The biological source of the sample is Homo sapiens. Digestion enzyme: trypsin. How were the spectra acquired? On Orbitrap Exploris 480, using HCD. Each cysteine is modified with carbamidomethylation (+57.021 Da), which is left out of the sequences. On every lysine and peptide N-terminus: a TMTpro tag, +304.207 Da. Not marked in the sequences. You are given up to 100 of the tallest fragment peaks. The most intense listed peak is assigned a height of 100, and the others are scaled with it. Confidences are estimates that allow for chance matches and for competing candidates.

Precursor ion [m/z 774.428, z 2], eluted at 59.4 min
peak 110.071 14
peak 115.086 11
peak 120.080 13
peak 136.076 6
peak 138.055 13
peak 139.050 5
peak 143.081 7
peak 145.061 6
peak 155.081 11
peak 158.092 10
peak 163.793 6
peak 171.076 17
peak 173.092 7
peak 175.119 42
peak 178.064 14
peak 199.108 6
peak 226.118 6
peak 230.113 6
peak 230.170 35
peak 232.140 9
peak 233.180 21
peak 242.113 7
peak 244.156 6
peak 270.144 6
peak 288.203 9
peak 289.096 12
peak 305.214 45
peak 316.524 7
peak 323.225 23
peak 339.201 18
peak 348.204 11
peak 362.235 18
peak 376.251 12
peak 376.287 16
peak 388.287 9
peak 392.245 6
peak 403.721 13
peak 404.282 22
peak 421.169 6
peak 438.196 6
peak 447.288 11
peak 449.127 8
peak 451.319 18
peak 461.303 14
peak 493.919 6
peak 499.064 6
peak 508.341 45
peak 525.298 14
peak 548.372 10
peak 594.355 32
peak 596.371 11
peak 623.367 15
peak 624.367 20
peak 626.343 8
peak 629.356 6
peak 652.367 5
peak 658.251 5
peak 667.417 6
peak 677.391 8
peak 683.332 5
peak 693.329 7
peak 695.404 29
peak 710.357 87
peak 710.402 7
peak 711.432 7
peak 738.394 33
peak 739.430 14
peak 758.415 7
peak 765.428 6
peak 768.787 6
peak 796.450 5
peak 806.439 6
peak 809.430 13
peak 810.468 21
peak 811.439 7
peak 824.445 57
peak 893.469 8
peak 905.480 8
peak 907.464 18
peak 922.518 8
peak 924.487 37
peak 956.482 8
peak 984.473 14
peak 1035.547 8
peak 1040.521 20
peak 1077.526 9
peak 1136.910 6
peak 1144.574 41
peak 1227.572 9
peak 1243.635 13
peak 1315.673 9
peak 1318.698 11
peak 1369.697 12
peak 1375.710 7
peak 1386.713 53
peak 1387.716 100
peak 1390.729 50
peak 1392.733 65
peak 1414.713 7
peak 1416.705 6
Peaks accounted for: y1 +K = 451.319 | y2 +G = 508.341 | y3 +N[Deamidated] = 623.367 | y4 +D = 738.394 | y5 +A = 809.430 | y6 +L = 922.518 | b1 +G = 362.235 | b2 +Y = 525.298 | b3 +T = 626.343 | b4 +L = 739.430 | b5 +A = 810.468 | b7 +DN[Deamidated] = 1040.521 | y6-17 = 905.480 | a4 = 711.432 | precursor-18^2 = 765.428 | imm. Y = 136.076 | cleaved tag = 305.214
Candidates, best first:
#1 GYTLADN[Deamidated]GK (secure, 99%)
Molecular formula: C56[13C]14H112N12[15N]4O22 | Calculated monoisotopic mass: 1546.8488 Da | Share of listed intensity explained: 19% | Backbone bonds with an ion: 8 of 8 | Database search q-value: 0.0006 | From protein: Coagulation factor X (F10, P00742) | Protein positions: 154-162 | Residues the ladder does not order: none